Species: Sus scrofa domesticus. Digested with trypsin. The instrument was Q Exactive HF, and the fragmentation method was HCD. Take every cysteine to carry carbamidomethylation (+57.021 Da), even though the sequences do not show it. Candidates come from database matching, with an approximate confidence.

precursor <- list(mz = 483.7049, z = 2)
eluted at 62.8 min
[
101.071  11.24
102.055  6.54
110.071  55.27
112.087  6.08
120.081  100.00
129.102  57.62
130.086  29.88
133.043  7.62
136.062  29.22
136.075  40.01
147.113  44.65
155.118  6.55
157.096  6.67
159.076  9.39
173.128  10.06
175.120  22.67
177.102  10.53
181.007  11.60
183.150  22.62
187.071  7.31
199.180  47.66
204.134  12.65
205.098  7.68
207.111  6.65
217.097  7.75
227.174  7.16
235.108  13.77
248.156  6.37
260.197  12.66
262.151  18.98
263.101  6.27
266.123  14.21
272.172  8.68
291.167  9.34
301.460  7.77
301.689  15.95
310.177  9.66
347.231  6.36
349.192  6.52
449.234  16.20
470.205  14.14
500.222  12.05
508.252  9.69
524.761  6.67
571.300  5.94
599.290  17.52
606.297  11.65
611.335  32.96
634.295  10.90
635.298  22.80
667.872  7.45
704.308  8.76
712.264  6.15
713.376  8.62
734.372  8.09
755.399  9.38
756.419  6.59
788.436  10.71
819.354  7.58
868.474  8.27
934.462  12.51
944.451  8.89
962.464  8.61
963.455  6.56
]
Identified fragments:
y_1 +K: 147.11
y_2 +Y: 310.18
y_3 +C: 470.21
y_5 +AY: 704.31
b_2 +FD: 263.10
y_1-H2O: 129.10
y_1-NH3: 130.09
a_2: 235.11
immonium F: 120.08
immonium C(cam): 133.04
immonium Y: 136.08
Candidate: FDAYCYK [95%]
Modified residues: only the fixed ones
Chemical formula: C45H59N9O13S
Precursor error: -0.1 ppm
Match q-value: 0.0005
Measured neutral mass: 965.395 Da
Order taken from the database: F1-D2, A3-Y4